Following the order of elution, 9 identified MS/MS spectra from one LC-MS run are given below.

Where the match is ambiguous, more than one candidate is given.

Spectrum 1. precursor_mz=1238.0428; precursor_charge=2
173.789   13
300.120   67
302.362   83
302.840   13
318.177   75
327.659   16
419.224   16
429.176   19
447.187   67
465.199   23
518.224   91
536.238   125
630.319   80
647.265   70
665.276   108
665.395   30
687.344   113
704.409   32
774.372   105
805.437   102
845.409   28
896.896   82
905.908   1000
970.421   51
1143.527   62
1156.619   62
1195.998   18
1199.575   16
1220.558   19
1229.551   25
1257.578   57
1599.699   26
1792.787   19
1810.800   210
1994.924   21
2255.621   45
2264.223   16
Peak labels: y4 = 318.177, y5 +T = 419.224, y8 +PGG = 630.319, y9 +G = 687.344, y10 +S = 774.372, y11 +A = 845.409, y15 = 1143.527, y17 +GG = 1257.578, y23 = 1599.699, y26 +PGG = 1810.800, y26^2+ = 905.908, y27^2+ +E = 970.421, b4 = 465.199, b5 +A = 536.238, b6 +E = 665.276, y26-H2O = 1792.787, y26-H2O^2+ = 896.896, b3-H2O = 300.120, b4-H2O = 447.187, b5-H2O = 518.224, b6-H2O = 647.265, precursor-NH3^2+ = 1229.551
Proposed sequence: (ac)-TSSFAEPGGGGGGGGGGPGGSASGPGGTGGGK (0.90)

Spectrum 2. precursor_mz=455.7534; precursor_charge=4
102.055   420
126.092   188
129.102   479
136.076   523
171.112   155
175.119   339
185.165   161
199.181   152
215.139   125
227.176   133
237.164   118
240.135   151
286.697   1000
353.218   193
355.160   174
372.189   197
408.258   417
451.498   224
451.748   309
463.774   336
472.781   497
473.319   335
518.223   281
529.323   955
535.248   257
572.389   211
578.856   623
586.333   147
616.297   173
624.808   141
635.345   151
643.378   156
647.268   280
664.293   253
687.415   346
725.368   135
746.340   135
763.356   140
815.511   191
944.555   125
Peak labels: y1 +R = 175.119, y4 +GLK = 473.319, y4^2+ = 237.164, y5 +V = 572.389, y5^2+ = 286.697, y6 +D = 687.415, y7 +K = 815.511, y7^2+ = 408.258, y8 +E = 944.555, y8^2+ = 472.781, y9^2+ +L = 529.323, y9^3+ = 353.218, y10^2+ +V = 578.856, y11^2+ +E = 643.378, b1 +(ac)-K = 171.112, b3 +SN = 372.189, b4 +Y = 535.248, b5 +E = 664.293, b6 +V = 763.356, b10^2+ = 624.808, y8-H2O^2+ = 463.774, b2-H2O = 240.135, b3-NH3 = 355.160, b4-NH3 = 518.223, b5-NH3 = 647.268, b6-NH3 = 746.340, b10-NH3^2+ = 616.297, precursor-NH3^4+ = 451.498, imm E = 102.055, imm Y = 136.076, precursor-NH3^4+ isotope = 451.748
Proposed sequence: (ac)-KSNYEVLEKDVGLKR (0.99)

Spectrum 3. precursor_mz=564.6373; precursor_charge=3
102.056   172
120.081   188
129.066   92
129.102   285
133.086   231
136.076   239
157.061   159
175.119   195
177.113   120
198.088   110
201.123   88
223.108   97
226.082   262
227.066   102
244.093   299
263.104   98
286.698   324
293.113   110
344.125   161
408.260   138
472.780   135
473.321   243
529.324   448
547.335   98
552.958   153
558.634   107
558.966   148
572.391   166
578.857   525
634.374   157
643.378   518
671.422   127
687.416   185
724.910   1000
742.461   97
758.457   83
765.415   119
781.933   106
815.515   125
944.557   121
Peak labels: y1 +R = 175.119, y4 +GLK = 473.321, y5 +V = 572.391, y5^2+ = 286.698, y6 +D = 687.416, y7 +K = 815.515, y7^2+ = 408.260, y8 +E = 944.557, y8^2+ = 472.780, y9^2+ +L = 529.324, y10^2+ +V = 578.857, y11^2+ +E = 643.378, y12^2+ +Y = 724.910, y13^2+ +N = 781.933, b2 +(ac)-SN = 244.093, y11-H2O^2+ = 634.374, b2-H2O = 226.082, b2-NH3 = 227.066, a1 = 102.056, precursor-H2O^3+ = 558.634, precursor-NH3^3+ = 558.966, internal-YE = 293.113, imm Y = 136.076
Proposed sequence: (ac)-SNYEVLEKDVGLKR (0.99)

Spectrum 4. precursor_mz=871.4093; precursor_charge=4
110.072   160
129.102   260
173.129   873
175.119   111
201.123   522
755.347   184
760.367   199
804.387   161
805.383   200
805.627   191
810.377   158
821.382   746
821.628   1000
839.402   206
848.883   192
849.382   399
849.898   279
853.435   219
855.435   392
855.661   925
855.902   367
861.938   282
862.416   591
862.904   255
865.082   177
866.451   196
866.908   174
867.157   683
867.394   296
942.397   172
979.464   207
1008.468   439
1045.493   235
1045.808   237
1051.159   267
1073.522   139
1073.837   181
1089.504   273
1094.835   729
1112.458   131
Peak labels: y1 +R = 175.119, y7 = 942.397, y18^3+ = 755.347, y24^3+ = 979.464, y25^3+ +S = 1008.468, y26^3+ +Q = 1051.159, y27^3+ +M = 1094.835, y27^4+ = 821.382, b2 +SI = 201.123, a2 = 173.129, precursor-H2O^4+ = 866.908, precursor-NH3^4+ = 867.157, imm H = 110.072, y27^4+ isotope = 821.628
Proposed sequence: SIMQSNTLTKDEDVQRDLEHSLQM(ox)EAYER (0.90)

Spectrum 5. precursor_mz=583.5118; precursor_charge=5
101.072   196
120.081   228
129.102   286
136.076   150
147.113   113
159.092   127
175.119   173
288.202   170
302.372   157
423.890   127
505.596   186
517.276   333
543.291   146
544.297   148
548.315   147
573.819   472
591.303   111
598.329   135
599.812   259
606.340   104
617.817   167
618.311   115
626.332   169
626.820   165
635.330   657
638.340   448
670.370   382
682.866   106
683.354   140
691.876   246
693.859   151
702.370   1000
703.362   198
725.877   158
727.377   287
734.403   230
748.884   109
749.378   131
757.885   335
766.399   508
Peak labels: y1 +R = 175.119, y2 +L = 288.202, y8^2+ = 517.276, y9^2+ +L = 573.819, y10^2+ +E = 638.340, y11^2+ +Q = 702.370, y12^2+ +Q = 766.399, b5 = 598.329, b6 +E = 727.377, b10^2+ = 599.812, b11^2+ +A = 635.330, b11^3+ = 423.890, b12^2+ +L = 691.876, y10-CH4SO^2+ = 606.340, y11-CH4SO^2+ = 670.370, y11-NH3^2+ = 693.859, y12-CH4SO^2+ = 734.403, y12-NH3^2+ = 757.885, b10-NH3^2+ = 591.303, b11-H2O^2+ = 626.332, b11-NH3^2+ = 626.820, b12-H2O^2+ = 682.866, b12-NH3^2+ = 683.354, imm Q = 101.072
Proposed sequence: RLQEAEKQSQALQQELAM(ox)LREELR (0.90)

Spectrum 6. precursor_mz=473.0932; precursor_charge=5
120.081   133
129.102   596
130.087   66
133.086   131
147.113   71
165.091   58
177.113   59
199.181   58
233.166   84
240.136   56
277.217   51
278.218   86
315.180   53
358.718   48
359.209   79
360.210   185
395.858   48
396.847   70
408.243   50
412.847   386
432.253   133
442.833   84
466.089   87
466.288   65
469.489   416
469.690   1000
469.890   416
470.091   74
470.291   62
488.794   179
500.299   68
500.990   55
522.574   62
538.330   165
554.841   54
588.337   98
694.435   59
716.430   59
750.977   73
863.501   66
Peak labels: y1 +K = 147.113, y5 = 588.337, y6 +K = 716.430, y6^2+ = 358.718, y7 +F = 863.501, y7^2+ = 432.253, y8^2+ +L = 488.794, y9^2+ +V = 538.330, y12^2+ +ALK = 694.435, y13^2+ +L = 750.977, y13^3+ = 500.990, y1-H2O = 129.102, y1-NH3 = 130.087, b2-H2O = 240.136, precursor-H2O^5+ = 469.489, precursor-NH3^5+ = 469.690, imm F = 120.081, precursor-NH3^5+ isotope = 469.890, precursor-NH3^5+ 2nd isotope = 470.091, precursor-NH3^5+ 3rd isotope = 470.291
Proposed sequence: EKQSKFILALKVLFKAQLEK (0.90)

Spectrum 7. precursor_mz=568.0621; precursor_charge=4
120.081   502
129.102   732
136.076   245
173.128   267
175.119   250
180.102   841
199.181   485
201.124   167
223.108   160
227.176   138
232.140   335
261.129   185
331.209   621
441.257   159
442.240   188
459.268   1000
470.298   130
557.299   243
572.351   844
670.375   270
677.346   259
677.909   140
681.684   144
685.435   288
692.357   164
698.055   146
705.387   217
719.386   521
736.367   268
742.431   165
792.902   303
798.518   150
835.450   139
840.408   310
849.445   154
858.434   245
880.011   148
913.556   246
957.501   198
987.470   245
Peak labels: y1 +R = 175.119, y2 +G = 232.140, y3 +V = 331.209, y4 +Q = 459.268, y5 +L = 572.351, y6 +L = 685.435, y7 +L = 798.518, y8 +D = 913.556, y12^2+ = 677.909, y13^2+ +E = 742.431, y15^2+ +FK = 880.011, y17^3+ +SY = 670.375, y18^3+ +M(ox) = 719.386, b2 +IM(ox) = 261.129, b12^2+ = 736.367, b13^2+ +L = 792.902, b14^2+ +L = 849.445, y4-H2O = 441.257, y4-NH3 = 442.240, internal-LL-CO = 199.181, internal-LL = 227.176, internal-LKDL = 470.298, imm F = 120.081, imm Y = 136.076
Proposed sequence: IM(ox)SYFKEAELKDLLLQVGR (0.99)

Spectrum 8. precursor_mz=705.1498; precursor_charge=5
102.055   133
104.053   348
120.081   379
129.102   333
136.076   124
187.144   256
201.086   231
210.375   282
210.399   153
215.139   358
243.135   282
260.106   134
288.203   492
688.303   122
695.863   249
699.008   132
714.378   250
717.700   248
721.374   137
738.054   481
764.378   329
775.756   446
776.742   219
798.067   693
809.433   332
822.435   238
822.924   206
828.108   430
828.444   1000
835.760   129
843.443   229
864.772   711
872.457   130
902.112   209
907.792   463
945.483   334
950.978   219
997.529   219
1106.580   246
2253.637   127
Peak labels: y2 +LR = 288.203, y13^2+ = 843.443, y17^3+ = 721.374, y18^3+ +E = 764.378, y19^3+ +T = 798.067, y20^3+ +L = 835.760, y21^3+ +S = 864.772, y22^3+ +E = 907.792, y23^3+ +I = 945.483, b6 = 688.303, imm E = 102.055, imm M = 104.053, imm Y = 136.076
Proposed sequence: ADLEMQIESLTEELAYLKKNHEEEM(ox)KDLR (0.90)

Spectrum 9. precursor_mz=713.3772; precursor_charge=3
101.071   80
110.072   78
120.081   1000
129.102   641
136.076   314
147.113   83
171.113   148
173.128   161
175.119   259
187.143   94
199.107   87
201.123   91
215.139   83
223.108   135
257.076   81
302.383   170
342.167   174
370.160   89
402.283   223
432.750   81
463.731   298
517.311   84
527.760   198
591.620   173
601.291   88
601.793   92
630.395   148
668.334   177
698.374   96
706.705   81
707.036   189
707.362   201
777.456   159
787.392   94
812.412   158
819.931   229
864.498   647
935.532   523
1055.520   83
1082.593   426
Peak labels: y1 +R = 175.119, y3 +KV = 402.283, y4 +D = 517.311, y5 +I = 630.395, y6 +F = 777.456, y7 +S = 864.498, y7^2+ = 432.750, y8 +A = 935.532, y9 +F = 1082.593, y14^2+ = 819.931, internal-SL-CO = 173.128, internal-SL = 201.123, imm Q = 101.071, imm F = 120.081
Proposed sequence: EQ(deam)IKSLNNQFASFIDKVR (0.90)

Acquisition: Organism: Homo sapiens. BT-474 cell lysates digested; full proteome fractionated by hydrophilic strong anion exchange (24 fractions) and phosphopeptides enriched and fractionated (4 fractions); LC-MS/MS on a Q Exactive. Recorded for this sample: material: cultured breast cancer cells. The protease here was trypsin. Fragmentation was done with HCD.